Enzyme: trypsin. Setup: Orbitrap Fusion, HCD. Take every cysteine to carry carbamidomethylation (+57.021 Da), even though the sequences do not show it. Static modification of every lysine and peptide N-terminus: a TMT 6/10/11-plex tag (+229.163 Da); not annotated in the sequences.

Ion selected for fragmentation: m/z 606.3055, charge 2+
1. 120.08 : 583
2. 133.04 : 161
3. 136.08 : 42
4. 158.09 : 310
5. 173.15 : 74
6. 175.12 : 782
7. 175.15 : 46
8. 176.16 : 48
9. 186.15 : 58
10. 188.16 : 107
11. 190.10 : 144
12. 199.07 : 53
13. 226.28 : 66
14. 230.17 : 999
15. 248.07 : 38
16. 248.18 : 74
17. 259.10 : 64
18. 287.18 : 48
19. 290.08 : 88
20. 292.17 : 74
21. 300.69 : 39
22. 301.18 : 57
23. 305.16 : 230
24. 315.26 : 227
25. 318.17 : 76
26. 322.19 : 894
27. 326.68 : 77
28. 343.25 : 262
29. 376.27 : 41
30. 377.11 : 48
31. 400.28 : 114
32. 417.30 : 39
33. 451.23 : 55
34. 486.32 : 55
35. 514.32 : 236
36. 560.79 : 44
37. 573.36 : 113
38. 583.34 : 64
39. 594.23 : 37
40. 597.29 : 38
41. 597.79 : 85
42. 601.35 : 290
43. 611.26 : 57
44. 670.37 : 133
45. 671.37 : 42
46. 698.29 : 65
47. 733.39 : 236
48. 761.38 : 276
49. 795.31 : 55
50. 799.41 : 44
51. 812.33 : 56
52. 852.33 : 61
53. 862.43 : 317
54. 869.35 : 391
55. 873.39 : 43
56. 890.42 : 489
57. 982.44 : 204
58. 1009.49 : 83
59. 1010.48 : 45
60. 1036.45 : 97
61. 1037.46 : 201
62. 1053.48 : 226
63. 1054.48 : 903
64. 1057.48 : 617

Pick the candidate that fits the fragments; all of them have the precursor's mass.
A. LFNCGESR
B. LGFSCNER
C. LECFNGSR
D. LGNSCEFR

Selected: D, LGNSCEFR.

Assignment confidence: 99%
Peak assignments: 230.17 (whole tag); 322.19 (y2); 175.12 (y1); 120.08 (immonium F); 890.42 (b6); 869.35 (y7); 862.43 (a6); 158.09 (y1-NH3); 601.35 (b4); 761.38 (b5); 343.25 (b1); 733.39 (a5); 514.32 (b3); 305.16 (y2-NH3); 315.26 (a1); 133.04 (immonium C(cam)); 400.28 (b2); 573.36 (a4); 290.08 (internal-CE); 597.79 (prec-NH3++); 698.29 (y5); 583.34 (b4-H2O); 259.10 (internal-GNS); 852.33 (y7-NH3); 611.26 (y4); 812.33 (y6); 486.32 (a3); 451.23 (y3); 795.31 (y6-NH3); 377.11 (internal-SCE); 248.07 (internal-SC); 597.29 (prec-H2O++); 594.23 (y4-NH3)